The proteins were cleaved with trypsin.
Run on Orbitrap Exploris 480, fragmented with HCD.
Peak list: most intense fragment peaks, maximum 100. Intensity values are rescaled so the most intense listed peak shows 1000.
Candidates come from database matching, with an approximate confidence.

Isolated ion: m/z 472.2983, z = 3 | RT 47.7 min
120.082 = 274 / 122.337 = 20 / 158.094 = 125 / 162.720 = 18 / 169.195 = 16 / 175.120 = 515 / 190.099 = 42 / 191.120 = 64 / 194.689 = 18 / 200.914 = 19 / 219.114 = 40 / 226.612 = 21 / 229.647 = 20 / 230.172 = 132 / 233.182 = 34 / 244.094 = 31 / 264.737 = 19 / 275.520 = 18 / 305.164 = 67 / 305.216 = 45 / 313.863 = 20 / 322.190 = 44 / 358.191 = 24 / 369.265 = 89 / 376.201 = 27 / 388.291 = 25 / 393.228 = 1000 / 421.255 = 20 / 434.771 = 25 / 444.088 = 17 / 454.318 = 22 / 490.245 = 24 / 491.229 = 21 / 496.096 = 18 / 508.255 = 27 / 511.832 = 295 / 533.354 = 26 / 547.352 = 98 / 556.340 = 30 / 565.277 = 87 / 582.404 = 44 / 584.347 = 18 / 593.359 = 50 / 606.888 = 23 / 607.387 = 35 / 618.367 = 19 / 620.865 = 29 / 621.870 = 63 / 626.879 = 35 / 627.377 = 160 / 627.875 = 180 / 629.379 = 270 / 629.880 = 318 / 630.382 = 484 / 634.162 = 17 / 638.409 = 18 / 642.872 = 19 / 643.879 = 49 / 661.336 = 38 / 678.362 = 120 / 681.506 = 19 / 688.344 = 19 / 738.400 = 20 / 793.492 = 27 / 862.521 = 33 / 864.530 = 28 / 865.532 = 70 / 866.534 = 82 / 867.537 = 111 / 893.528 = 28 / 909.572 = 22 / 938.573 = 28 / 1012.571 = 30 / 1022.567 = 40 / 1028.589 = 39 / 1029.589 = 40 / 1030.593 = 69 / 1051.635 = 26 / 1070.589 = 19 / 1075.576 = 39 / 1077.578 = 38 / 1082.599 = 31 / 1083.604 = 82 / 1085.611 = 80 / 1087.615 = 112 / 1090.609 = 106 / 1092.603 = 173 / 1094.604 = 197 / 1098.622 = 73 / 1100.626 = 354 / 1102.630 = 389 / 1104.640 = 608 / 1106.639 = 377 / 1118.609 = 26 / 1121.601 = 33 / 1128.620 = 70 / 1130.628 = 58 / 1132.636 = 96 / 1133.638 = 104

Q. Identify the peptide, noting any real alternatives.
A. (tmtpro)-K(tmtpro)IGDAFR [0.99]

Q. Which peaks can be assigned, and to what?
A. y1 +R (175.120), y2 +F (322.190), y3 +A (393.228), y4 +D (508.255), y5 +G (565.277), y6 +I (678.362), b1^2 +(tmtpro)-K(tmtpro) (369.265), b3^2 +IG (454.318), b4^2 +D (511.832), b5^2 +A (547.352), y1-NH3 (158.094), y2-NH3 (305.164), y3-NH3 (376.201), y4-H2O (490.245), y4-NH3 (491.229), y6-NH3 (661.336), internal GDA (244.094), imm(F) (120.082), tag ion (305.216)

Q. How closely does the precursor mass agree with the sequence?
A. The calculated m/z comes out at 472.2936, for an error of +10.0 ppm.